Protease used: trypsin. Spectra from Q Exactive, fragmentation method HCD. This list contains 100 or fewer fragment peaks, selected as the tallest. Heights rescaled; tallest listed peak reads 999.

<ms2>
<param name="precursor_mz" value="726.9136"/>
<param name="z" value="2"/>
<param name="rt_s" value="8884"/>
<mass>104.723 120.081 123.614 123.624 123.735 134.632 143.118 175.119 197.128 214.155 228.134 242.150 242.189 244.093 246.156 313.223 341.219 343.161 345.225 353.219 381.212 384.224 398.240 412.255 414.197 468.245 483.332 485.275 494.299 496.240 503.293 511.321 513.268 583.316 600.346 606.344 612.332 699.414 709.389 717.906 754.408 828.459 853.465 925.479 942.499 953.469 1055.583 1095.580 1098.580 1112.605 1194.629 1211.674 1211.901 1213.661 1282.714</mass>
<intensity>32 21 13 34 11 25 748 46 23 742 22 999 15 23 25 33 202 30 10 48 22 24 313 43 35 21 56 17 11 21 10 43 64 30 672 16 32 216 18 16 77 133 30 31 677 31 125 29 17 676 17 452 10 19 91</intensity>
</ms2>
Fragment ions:
143.118: a1
175.119: y1
197.128: internal VP
214.155: a2
228.134: internal IN
242.150: b2
244.093: internal NE
246.156: y2
313.223: a3
341.219: b3
343.161: internal NEV
384.224: internal VGIN
398.240: b4
414.197: internal GINE
483.332: a5
503.293: y5
511.321: b5
583.316: y6-NH3
600.346: y6
606.344: y12(2+)
699.414: y7
717.906: p-H2O(2+)
754.408: b7
828.459: y8
925.479: y9-NH3
942.499: y9
1055.583: y10
1095.580: y11-NH3
1112.605: y11
1211.674: y12
1282.714: y13
Best candidate: [Carbamidomethyl]-LAVGINEVPSGLAR 75% or something unlisted 25%
Neutral mass: 1451.813 Da